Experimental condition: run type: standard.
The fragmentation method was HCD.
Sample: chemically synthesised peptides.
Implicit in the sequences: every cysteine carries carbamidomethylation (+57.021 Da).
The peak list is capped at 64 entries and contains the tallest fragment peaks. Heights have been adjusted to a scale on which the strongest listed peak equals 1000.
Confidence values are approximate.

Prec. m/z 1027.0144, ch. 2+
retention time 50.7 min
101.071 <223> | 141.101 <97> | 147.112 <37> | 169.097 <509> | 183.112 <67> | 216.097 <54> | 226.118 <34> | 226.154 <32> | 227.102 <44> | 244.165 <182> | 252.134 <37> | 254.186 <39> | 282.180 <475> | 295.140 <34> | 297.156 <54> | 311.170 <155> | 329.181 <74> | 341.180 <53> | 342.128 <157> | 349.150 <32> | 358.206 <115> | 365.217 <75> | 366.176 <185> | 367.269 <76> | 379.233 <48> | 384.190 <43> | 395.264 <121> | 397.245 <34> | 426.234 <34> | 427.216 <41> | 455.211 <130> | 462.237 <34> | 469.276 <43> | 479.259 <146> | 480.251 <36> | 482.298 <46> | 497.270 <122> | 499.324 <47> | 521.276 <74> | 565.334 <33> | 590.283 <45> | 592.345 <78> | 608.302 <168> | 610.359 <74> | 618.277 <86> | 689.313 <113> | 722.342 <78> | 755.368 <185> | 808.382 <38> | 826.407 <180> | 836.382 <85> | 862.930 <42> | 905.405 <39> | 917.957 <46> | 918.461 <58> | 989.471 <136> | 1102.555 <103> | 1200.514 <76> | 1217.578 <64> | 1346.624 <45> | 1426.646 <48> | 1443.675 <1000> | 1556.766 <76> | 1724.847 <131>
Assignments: 1443.68 = y12, 169.10 = int. PA, 282.18 = int. PAL, 101.07 = immonium Q, 755.37 = y6, 244.17 = y2, 826.41 = y7, 608.30 = y5, 342.13 = int. PED, 311.17 = b3-H2O, 479.26 = b5-H2O, 989.47 = y8, 1724.85 = y15, 455.21 = int. LPED, 497.27 = b5, 358.21 = y3, 689.31 = int. PEDLYA, 1102.56 = y9, 141.10 = int. PA-CO, 618.28 = int. PEDLY, 722.34 = y12 2+, 592.35 = b6-H2O, 1556.77 = y13, 329.18 = b3, 521.28 = y4, 610.36 = b6, 183.11 = b2-H2O, 1217.58 = y10, 918.46 = y16-H2O 2+ iso1, 297.16 = int. QPA, 216.10 = int. SQ, 341.18 = y3-NH3, 1426.65 = y12-NH3, 379.23 = int. PALP, 917.96 = y16-H2O 2+, 1346.62 = y11, 227.10 = int. PE, 384.19 = int. SQPA, 469.28 = a5, 862.93 = y15 2+, 147.11 = y1, 426.23 = b4, 226.12 = int. QP, 226.15 = y2-H2O
Best candidate: LSQPALPEDLYAFSYNPK
ID confidence: 0.99
Molecular formula: C96H141N21O29; Calculated mass: 2052.0204 Da; Share of listed intensity explained: 83%; Backbone bonds with an ion: 15 of 17